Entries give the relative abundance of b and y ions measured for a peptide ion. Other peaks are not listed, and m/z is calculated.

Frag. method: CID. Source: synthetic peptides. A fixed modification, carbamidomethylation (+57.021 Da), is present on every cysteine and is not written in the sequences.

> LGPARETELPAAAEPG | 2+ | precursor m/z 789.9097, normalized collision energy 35
- 268.166: 1 = b3
- 302.135: 16 = y3
- 339.203: 1 = b4
- 373.172: 6 = y4
- 444.209: 6 = y5
- 484.264: 2 = b9^2
- 495.304: 5 = b5
- 515.246: 2 = y6
- 532.790: 7 = b10^2
- 568.309: 27 = b11^2
- 603.828: 139 = b12^2
- 612.299: 297 = y7
- 624.346: 8 = b6
- 639.346: 223 = b13^2
- 656.331: 1 = y13^2
- 703.867: 999 = b14^2
- 725.383: 70 = y8
- 725.394: 70 = b7
- 733.368: 1 = y15^2
- 752.394: 48 = b15^2
- 854.425: 107 = y9
- 854.437: 107 = b8
- 955.473: 4 = y10
- 967.521: 560 = b9
- 1064.573: 11 = b10
- 1084.516: 3 = y11
- 1135.611: 60 = b11
- 1206.648: 82 = b12
- 1240.617: 2 = y12
- 1277.685: 143 = b13
- 1311.654: 1 = y13
- 1406.727: 437 = b14
- 1408.707: 17 = y14

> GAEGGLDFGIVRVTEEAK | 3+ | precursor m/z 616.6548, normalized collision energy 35
- 218.150: 10 = y2
- 258.108: 33 = b3
- 289.145: 1 = y5^2
- 315.130: 20 = b4
- 347.193: 8 = y3
- 372.151: 14 = b5
- 416.730: 26 = y7^2
- 466.264: 68 = y8^2
- 476.235: 5 = y4
- 485.235: 34 = b6
- 522.806: 18 = y9^2
- 551.317: 107 = y10^2
- 577.283: 13 = y5
- 586.807: 12 = b12^2
- 600.262: 20 = b7
- 624.851: 100 = y11^2
- 636.341: 6 = b13^2
- 676.351: 12 = y6
- 682.364: 213 = y12^2
- 686.865: 4 = b14^2
- 738.906: 146 = y13^2
- 747.331: 11 = b8
- 751.386: 6 = b15^2
- 767.417: 335 = y14^2
- 795.928: 999 = y15^2
- 804.352: 10 = b9
- 815.907: 26 = b16^2
- 832.452: 4 = y7
- 851.426: 99 = b17^2
- 860.449: 422 = y16^2
- 917.436: 5 = b10
- 931.521: 1 = y8
- 1016.505: 2 = b11
- 1044.605: 1 = y9
- 1101.626: 1 = y10
- 1248.695: 1 = y11
- 1271.674: 1 = b13
- 1372.722: 1 = b14
- 1501.765: 1 = b15

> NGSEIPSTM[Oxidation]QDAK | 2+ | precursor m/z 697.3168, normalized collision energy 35
- 218.150: 4 = y2
- 259.104: 9 = b3
- 333.177: 3 = y3
- 355.163: 1 = y6^2
- 388.146: 76 = b4
- 447.205: 18 = y8^2
- 461.235: 9 = y4
- 501.230: 200 = b5
- 503.747: 7 = y9^2
- 568.269: 3 = y10^2
- 598.283: 10 = b6
- 608.271: 16 = y5
- 611.785: 14 = y11^2
- 640.295: 5 = y12^2
- 685.315: 5 = b7
- 709.319: 7 = y6
- 786.363: 7 = b8
- 796.351: 16 = y7
- 893.403: 999 = y8
- 933.398: 9 = b9
- 1006.487: 93 = y9
- 1061.457: 4 = b10
- 1135.530: 33 = y10
- 1176.484: 12 = b11
- 1222.562: 2 = y11
- 1247.521: 12 = b12

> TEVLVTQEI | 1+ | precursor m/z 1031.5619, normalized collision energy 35
- 330.166: 60 = b3
- 389.203: 22 = y3
- 443.250: 125 = b4
- 490.251: 161 = y4
- 542.318: 302 = b5
- 589.319: 123 = y5
- 643.366: 138 = b6
- 702.403: 115 = y6
- 771.425: 274 = b7
- 801.472: 213 = y7
- 900.467: 999 = b8
- 930.514: 1 = y8

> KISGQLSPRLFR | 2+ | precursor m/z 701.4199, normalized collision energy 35
- 242.186: 65 = b2
- 314.195: 31 = b6^2
- 322.187: 121 = y2
- 329.218: 45 = b3
- 386.240: 232 = b4
- 388.232: 29 = y6^2
- 406.237: 16 = b8^2
- 435.271: 224 = y3
- 484.288: 37 = b9^2
- 508.804: 65 = y8^2
- 514.298: 123 = b5
- 537.314: 250 = y9^2
- 540.830: 55 = b10^2
- 580.830: 999 = y10^2
- 591.373: 42 = y4
- 614.364: 159 = b11^2
- 627.382: 274 = b6
- 637.372: 626 = y11^2
- 688.425: 369 = y5
- 714.414: 102 = b7
- 775.457: 242 = y6
- 811.467: 50 = b8
- 888.541: 173 = y7
- 967.568: 164 = b9
- 1016.600: 62 = y8
- 1073.621: 60 = y9
- 1080.652: 91 = b10
- 1160.653: 209 = y10
- 1227.721: 733 = b11
- 1273.738: 50 = y11

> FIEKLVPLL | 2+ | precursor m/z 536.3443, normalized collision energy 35
- 245.186: 46 = y2
- 259.652: 1 = b4^2
- 261.160: 118 = b2
- 316.194: 1 = b5^2
- 342.239: 839 = y3
- 365.729: 3 = b6^2
- 390.202: 25 = b3
- 406.268: 5 = y7^2
- 414.255: 133 = b7^2
- 441.307: 121 = y4
- 462.810: 7 = y8^2
- 470.797: 293 = b8^2
- 518.297: 61 = b4
- 554.391: 5 = y5
- 631.381: 103 = b5
- 682.486: 41 = y6
- 730.450: 999 = b6
- 811.529: 400 = y7
- 827.503: 38 = b7
- 924.613: 8 = y8
- 940.587: 168 = b8

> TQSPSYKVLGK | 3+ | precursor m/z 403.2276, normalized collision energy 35
- 147.113: 4 = y1
- 159.113: 1 = y3^2
- 204.134: 8 = y2
- 208.647: 3 = y4^2
- 230.114: 107 = b2
- 272.694: 5 = y5^2
- 317.146: 16 = b3
- 317.218: 16 = y3
- 354.226: 6 = y6^2
- 414.198: 1 = b4
- 416.287: 20 = y4
- 446.232: 3 = b8^2
- 489.785: 999 = y9^2
- 501.230: 3 = b5
- 502.774: 4 = b9^2
- 531.285: 13 = b10^2
- 553.814: 28 = y10^2
- 664.294: 2 = b6
- 707.445: 6 = y6
- 792.389: 1 = b7
- 794.477: 6 = y7
- 891.457: 3 = b8
- 891.530: 3 = y8
- 978.562: 1 = y9